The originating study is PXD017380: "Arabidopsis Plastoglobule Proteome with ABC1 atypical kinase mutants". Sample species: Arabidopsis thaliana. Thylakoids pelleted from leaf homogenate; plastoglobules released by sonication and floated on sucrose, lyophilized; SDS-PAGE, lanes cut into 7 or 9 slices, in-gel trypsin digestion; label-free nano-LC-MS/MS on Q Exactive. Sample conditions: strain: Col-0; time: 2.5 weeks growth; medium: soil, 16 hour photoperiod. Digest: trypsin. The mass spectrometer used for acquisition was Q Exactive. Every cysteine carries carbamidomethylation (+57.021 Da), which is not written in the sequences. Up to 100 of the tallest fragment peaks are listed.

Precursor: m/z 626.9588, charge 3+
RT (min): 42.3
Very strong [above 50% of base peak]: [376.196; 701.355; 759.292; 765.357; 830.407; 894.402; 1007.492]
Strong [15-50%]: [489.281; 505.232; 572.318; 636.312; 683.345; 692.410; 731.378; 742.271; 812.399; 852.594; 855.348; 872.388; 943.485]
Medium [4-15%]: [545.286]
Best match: WDDVNELLEEM[Oxidation]LSNR [very strong, 99%]
Modifications: oxidation on M11 | Precursor mass error: +4.3 ppm | Bond coverage: 7 of 14 | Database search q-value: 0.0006 | Stretches of unproven order: W1-E6, S13-R15
Peak assignments: 376.196 y3 | 489.281 y4 | 572.318 y5-64 | 636.312 y5 | 742.271 b6-17 | 759.292 b6 | 765.357 y6 | 830.407 y7-64 | 855.348 b7-17 | 872.388 b7 | 894.402 y7 | 943.485 y8-64 | 1007.492 y8